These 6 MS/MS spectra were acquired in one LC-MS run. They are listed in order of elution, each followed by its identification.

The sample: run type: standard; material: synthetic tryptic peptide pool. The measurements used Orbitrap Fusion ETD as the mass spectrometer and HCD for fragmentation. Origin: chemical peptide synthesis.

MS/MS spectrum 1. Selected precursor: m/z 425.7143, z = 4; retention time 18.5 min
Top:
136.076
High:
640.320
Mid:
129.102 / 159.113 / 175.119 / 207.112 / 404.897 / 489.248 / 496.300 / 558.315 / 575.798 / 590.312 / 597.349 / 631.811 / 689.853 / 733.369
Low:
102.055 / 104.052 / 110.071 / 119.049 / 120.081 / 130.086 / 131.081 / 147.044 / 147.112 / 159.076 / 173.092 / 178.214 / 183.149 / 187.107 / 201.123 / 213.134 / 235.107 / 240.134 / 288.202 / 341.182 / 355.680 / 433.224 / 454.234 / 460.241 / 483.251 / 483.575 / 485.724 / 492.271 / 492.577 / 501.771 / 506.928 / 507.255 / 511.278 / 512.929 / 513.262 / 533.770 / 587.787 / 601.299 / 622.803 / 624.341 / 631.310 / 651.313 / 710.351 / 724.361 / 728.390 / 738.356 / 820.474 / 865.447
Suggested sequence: YASVEERHMTAHIR (prob. 0.99)
Explained peaks: immonium E = 102.055 | immonium M = 104.052 | immonium H = 110.071 | int. AS-CO = 131.081 | immonium Y = 136.076 | int. AS = 159.076 | int. SV-CO = 159.113 | int. TA = 173.092 | y_1 = 175.119 | int. SV = 187.107 | a_2 = 207.112 | y_3²⁺ = 213.134 | b_2 = 235.107 | y_2 = 288.202 | y_8³⁺ = 341.182 | y_7²⁺ = 433.224 | y_11³⁺ = 460.241 | y_12³⁺ = 489.248 | y_4 = 496.300 | y_8²⁺ = 511.278 | y_13³⁺ = 512.929 | y_13³⁺ M+1 = 513.262 | y_9²⁺ = 575.798 | y_5 = 597.349 | y_10-H2O²⁺ = 631.310 | y_10-NH3²⁺ = 631.811 | y_10²⁺ = 640.320 | y_11²⁺ = 689.853 | y_12-H2O²⁺ = 724.361 | y_6 = 728.390 | y_12²⁺ = 733.369 | y_7 = 865.447

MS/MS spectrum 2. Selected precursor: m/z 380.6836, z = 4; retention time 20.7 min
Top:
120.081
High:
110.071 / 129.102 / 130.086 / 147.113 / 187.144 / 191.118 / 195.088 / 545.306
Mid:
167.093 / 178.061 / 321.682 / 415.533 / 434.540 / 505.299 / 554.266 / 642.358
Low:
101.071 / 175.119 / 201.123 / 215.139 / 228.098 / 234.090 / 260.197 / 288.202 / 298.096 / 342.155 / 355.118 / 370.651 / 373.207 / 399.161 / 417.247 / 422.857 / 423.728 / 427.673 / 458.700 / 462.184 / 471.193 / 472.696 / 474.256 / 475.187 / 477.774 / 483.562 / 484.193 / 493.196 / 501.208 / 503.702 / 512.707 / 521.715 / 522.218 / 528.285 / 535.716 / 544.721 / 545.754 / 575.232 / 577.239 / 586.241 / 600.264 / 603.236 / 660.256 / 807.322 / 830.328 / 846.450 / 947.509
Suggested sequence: AFGHC[+57.0215]TGFHGSTLK (prob. 0.99)
Explained peaks: immonium H = 110.071 | immonium F = 120.081 | y_1-H2O = 129.102 | y_1-NH3 = 130.086 | y_1 = 147.113 | int. GH-CO = 167.093 | int. TL-CO = 187.144 | a_2 = 191.118 | int. GH = 195.088 | int. TL = 215.139 | y_2 = 260.197 | int. HC[+57.0215] = 298.096 | y_6²⁺ = 321.682 | int. FGH = 342.155 | int. GHC[+57.0215] = 355.118 | y_11³⁺ = 415.533 | y_8²⁺ = 423.728 | y_12³⁺ = 434.540 | y_9²⁺ = 474.256 | y_13³⁺ = 483.562 | y_5 = 505.299 | y_10-NH3²⁺ = 545.754 | y_10²⁺ = 554.266 | y_6 = 642.358 | y_8 = 846.450 | y_9 = 947.509

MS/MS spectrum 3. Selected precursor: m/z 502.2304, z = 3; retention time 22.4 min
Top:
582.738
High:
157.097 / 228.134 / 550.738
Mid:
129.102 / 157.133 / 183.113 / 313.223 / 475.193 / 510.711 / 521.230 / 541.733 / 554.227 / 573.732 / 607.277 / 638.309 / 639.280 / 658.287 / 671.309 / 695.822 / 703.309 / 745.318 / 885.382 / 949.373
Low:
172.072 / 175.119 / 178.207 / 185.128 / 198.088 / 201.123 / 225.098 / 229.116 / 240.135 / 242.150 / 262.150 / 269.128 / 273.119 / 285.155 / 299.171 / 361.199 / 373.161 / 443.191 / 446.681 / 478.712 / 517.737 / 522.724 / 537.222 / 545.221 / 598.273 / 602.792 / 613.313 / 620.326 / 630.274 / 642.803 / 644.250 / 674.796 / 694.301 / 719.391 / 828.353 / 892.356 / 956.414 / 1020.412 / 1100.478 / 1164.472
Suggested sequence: VGAIGSAGM[+15.9949]SHC[+57.0215]WR (prob. 0.99)
Explained peaks: a_2 = 129.102 | b_2 = 157.097 | int. AI-CO = 157.133 | y_1 = 175.119 | int. AI = 185.128 | int. SH = 225.098 | b_3 = 228.134 | int. GAI = 242.150 | int. GSAG = 273.119 | int. GAIG = 299.171 | y_2 = 361.199 | y_5²⁺ = 373.161 | y_7-CH4SO²⁺ = 443.191 | y_6²⁺ = 446.681 | y_7²⁺ = 475.193 | y_8-CH4SO²⁺ = 478.712 | y_8²⁺ = 510.711 | y_3 = 521.230 | y_9-H2O²⁺ = 545.221 | y_10-CH4SO²⁺ = 550.738 | y_9²⁺ = 554.227 | y_10-H2O²⁺ = 573.732 | y_10²⁺ = 582.738 | y_11-CH4SO²⁺ = 607.277 | y_11-H2O²⁺ = 630.274 | y_11²⁺ = 639.280 | y_12-CH4SO²⁺ = 642.803 | y_4 = 658.287 | y_13-CH4SO²⁺ = 671.309 | y_12²⁺ = 674.796 | y_13-H2O²⁺ = 694.301 | y_13²⁺ = 703.309 | y_5 = 745.318 | y_6-CH4SO = 828.353 | y_7-CH4SO = 885.382 | y_6 = 892.356 | y_7 = 949.373 | y_8-CH4SO = 956.414 | y_8 = 1020.412 | y_10-CH4SO = 1100.478 | y_10 = 1164.472

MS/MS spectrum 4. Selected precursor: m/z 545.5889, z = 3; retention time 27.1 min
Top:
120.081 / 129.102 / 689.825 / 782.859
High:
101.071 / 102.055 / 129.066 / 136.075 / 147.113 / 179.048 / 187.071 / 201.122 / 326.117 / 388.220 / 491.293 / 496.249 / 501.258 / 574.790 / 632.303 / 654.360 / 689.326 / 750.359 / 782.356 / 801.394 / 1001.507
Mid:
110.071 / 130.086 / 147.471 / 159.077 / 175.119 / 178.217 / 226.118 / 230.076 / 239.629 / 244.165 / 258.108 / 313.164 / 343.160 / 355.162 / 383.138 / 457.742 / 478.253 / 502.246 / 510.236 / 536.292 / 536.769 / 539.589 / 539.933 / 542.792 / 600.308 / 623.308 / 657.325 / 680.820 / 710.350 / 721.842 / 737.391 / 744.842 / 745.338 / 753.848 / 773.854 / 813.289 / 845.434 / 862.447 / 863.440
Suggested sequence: AGENDFSIM[+15.9949]YSTRK (prob. 0.99)
Explained peaks: a_2 = 101.071 | immonium E = 102.055 | immonium F = 120.081 | b_2 = 129.066 | y_1-H2O = 129.102 | y_1-NH3 = 130.086 | immonium Y = 136.075 | y_1 = 147.113 | int. GE-CO = 159.077 | int. GE = 187.071 | int. SI = 201.122 | int. ND = 230.076 | b_3 = 258.108 | y_7²⁺ = 457.742 | y_4 = 491.293 | y_8²⁺ = 501.258 | precursor-H2O³⁺ = 539.589 | y_9-CH4SO²⁺ = 542.792 | y_9²⁺ = 574.790 | y_10-CH4SO²⁺ = 600.308 | y_10²⁺ = 632.303 | y_5 = 654.360 | y_11-CH4SO²⁺ = 657.325 | y_11-NH3²⁺ = 680.820 | y_11²⁺ = 689.326 | y_11²⁺ M+1 = 689.825 | y_12-CH4SO²⁺ = 721.842 | y_6-CH4SO = 737.391 | y_12-NH3²⁺ = 745.338 | y_13-CH4SO²⁺ = 750.359 | y_12²⁺ = 753.848 | y_13-NH3²⁺ = 773.854 | y_13²⁺ = 782.356 | y_13²⁺ M+1 = 782.859 | y_6 = 801.394 | y_8 = 1001.507

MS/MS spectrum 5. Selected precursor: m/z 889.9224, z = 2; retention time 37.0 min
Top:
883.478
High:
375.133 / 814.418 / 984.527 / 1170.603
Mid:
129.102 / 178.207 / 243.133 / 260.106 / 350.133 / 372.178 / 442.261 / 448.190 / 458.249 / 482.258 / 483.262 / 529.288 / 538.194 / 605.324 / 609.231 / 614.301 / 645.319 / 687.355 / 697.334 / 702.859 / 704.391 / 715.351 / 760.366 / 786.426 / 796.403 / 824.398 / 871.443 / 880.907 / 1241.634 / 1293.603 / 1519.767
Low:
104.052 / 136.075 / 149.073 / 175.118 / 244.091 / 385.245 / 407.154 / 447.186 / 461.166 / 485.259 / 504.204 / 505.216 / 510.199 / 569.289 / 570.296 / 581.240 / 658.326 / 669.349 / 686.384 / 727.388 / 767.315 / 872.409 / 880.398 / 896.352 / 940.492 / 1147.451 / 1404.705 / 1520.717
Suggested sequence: MQDYAWTPKEAPWR (prob. 0.99)
Explained peaks: immonium M = 104.052 | immonium Y = 136.075 | y_1 = 175.118 | int. QD = 244.091 | b_2 = 260.106 | int. DYA = 350.133 | b_3 = 375.133 | int. QDY = 407.154 | y_3 = 458.249 | a_4 = 510.199 | y_4 = 529.288 | b_4 = 538.194 | a_5 = 581.240 | b_5 = 609.231 | y_5 = 658.326 | y_11²⁺ = 702.859 | y_12²⁺ = 760.366 | y_6 = 786.426 | y_13²⁺ = 824.398 | precursor-H2O²⁺ = 880.907 | y_7 = 883.478 | b_7 = 896.352 | y_8 = 984.527 | y_9 = 1170.603 | y_10 = 1241.634 | y_11 = 1404.705

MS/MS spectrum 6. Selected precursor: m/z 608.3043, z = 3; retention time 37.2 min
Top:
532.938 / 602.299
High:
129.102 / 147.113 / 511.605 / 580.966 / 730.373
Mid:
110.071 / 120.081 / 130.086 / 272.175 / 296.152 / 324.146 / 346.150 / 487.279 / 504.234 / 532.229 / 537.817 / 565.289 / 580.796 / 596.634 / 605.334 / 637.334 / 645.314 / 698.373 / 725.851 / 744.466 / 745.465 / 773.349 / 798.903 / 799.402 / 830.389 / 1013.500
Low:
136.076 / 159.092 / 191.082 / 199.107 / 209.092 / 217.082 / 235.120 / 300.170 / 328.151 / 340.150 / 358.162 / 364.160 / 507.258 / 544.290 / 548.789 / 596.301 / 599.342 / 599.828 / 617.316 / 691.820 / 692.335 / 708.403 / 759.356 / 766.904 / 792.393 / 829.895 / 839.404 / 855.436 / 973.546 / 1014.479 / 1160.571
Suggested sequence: EPHWLFGTM[+15.9949]ERYLK (prob. 0.99)
Explained peaks: immonium H = 110.071 | immonium F = 120.081 | y_1-H2O = 129.102 | y_1-NH3 = 130.086 | immonium Y = 136.076 | y_1 = 147.113 | immonium W = 159.092 | a_2 = 199.107 | b_2-H2O = 209.092 | int. PH = 235.120 | int. WL-CO = 272.175 | int. HW-CO = 296.152 | int. WL = 300.170 | int. HW = 324.146 | b_3-H2O = 346.150 | b_3 = 364.160 | y_8²⁺ = 507.258 | b_4-H2O = 532.229 | y_12³⁺ = 532.938 | y_9-CH4SO²⁺ = 548.789 | y_13³⁺ = 565.289 | y_9²⁺ = 580.796 | precursor-H2O³⁺ = 602.299 | y_10-CH4SO²⁺ = 605.334 | y_10²⁺ = 637.334 | b_5-H2O = 645.314 | b_11-H2O²⁺ = 691.820 | y_11-CH4SO²⁺ = 698.373 | y_5 = 708.403 | y_11²⁺ = 730.373 | y_12-CH4SO²⁺ = 766.904 | b_12-H2O²⁺ = 773.349 | y_12²⁺ = 798.903 | y_12²⁺ M+1 = 799.402 | b_13-H2O²⁺ = 829.895 | b_13-NH3²⁺ = 830.389 | y_6 = 855.436 | y_8 = 1013.500 | y_9 = 1160.571